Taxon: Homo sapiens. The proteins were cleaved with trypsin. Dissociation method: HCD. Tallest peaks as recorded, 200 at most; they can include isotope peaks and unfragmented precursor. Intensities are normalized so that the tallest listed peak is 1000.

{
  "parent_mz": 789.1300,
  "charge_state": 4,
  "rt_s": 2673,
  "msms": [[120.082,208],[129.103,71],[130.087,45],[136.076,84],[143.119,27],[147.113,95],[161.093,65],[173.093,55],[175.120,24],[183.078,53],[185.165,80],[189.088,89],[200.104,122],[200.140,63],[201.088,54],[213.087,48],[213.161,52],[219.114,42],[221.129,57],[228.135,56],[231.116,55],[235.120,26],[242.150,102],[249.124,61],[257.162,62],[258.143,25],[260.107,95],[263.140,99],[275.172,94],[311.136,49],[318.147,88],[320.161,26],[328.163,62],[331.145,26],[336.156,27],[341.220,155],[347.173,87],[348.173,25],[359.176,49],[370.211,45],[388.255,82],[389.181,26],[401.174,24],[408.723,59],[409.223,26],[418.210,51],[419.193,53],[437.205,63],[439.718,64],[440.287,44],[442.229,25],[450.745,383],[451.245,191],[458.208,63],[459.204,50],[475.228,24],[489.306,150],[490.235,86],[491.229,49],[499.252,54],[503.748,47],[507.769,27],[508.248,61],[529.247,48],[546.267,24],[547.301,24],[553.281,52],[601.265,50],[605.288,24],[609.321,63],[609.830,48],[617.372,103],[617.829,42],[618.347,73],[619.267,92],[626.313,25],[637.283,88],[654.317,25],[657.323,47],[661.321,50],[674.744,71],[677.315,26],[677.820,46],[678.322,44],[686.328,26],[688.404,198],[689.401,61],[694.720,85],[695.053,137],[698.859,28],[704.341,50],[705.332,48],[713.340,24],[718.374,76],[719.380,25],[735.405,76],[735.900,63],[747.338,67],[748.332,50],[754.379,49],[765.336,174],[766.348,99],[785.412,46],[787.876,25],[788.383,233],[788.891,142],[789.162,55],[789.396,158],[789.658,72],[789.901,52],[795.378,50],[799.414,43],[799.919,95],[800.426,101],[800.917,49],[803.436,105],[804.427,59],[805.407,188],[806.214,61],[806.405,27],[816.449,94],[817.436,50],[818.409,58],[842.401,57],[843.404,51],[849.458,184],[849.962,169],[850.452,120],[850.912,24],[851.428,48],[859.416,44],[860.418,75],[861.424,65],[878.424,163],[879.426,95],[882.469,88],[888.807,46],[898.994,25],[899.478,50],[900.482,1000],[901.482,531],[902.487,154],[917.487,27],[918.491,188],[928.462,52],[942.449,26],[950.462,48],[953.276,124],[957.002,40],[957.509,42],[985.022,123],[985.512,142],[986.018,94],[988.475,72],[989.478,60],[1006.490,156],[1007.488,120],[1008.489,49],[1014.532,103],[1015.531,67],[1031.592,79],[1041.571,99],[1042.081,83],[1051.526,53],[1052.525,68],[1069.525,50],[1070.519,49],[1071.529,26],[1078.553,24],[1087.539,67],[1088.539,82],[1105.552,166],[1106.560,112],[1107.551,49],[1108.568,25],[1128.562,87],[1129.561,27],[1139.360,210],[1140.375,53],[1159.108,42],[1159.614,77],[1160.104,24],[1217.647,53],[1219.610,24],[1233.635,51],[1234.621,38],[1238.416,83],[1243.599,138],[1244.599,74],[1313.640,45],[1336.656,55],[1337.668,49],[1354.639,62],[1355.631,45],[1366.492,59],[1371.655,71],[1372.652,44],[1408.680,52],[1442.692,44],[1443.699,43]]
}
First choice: TSFTAEQLQVMQAQFAQDNNPDAQTLQK via the M+1 peak (prob. 55%); or TSFTAEQLQVMQAQ(deam)FAQDNNPDAQTLQK (prob. 20%); or TSFTAEQLQVMQ(deam)AQFAQDNNPDAQTLQK (prob. 15%)
Observed mass: 3152.491 Da (M+1 peak)
Marked peaks, taking the likeliest candidate:
* 900.482 = y8
* 901.482 = y8 isotope
* 450.745 = y8++
* 120.082 = immonium F
* 688.404 = y6
* 451.245 = y8++ isotope
* 765.336 = b7
* 1105.552 = b10
* 878.424 = b8
* 1006.490 = b9
* 341.220 = internal LQV
* 902.487 = y8 2nd isotope
* 489.306 = y4
* 1243.599 = y11
* 200.104 = internal QA
* 1007.488 = b9 isotope
* 1106.560 = b10 isotope
* 803.436 = y7
* 1014.532 = y9
* 617.372 = y5
* 242.150 = internal QL
* 879.426 = b8 isotope
* 147.113 = y1
* 260.107 = internal MQ
* 275.172 = y2
* 619.267 = b6-H2O
* 189.088 = b2
* 882.469 = y8-H2O
* 637.283 = b6
* 318.147 = b3-H2O
* 347.173 = internal AQF
* 1128.562 = y10
* 490.235 = b5-H2O
* 388.255 = y3
* 1088.539 = b10-NH3
* 860.418 = b8-H2O
* 1244.599 = y11 isotope
* 988.475 = b9-H2O
* 1371.655 = y12
* 129.103 = y1-H2O
* 1087.539 = b10-H2O
* 747.338 = b7-H2O
* 1015.531 = y9 isotope
* 861.424 = b8-H2O isotope
* 161.093 = a2
* 200.140 = internal QV-CO
* 437.205 = b4
* 328.163 = internal QAQ
* 257.162 = y2-H2O
* 1354.639 = y12-NH3
* 249.124 = internal FT
* 508.248 = b5
* 989.478 = b9-H2O isotope
* 221.129 = internal FT-CO
* 228.135 = internal QV
* 231.116 = internal VM
* 173.093 = internal TA
* 201.088 = internal AE
* 499.252 = y9-NH3++
* 419.193 = b4-H2O
* 183.078 = internal AE-H2O
* 418.210 = internal AQFA
* 459.204 = internal MQAQ
* 795.378 = y14++
* 359.176 = internal QVM
* 1008.489 = b9 2nd isotope
* 950.462 = y17-NH3++
* 213.087 = internal PD
* 785.412 = y7-H2O
* 677.820 = y12-NH3++
* 370.211 = internal QLQ
* 130.087 = y1-NH3
* 1355.631 = y12-NH3 isotope
* 678.322 = y12-NH3++ isotope
* 859.416 = y15++
* 1372.652 = y12 isotope
* 1442.692 = y13
* 1443.699 = y13 isotope
* 219.114 = internal FA
* 336.156 = b3
* 1129.561 = y10 isotope
* 507.769 = y9++
* 677.315 = y12-H2O++
* 686.328 = y12++
* 331.145 = internal MQA
* 320.161 = internal FTA
* 348.173 = internal AQF isotope
* 258.143 = y2-NH3
* 442.229 = y8-NH3++
* 626.313 = internal PDAQTL
* 713.340 = y13-NH3++
* 475.228 = internal QAQF
* 850.912 = y15-NH3++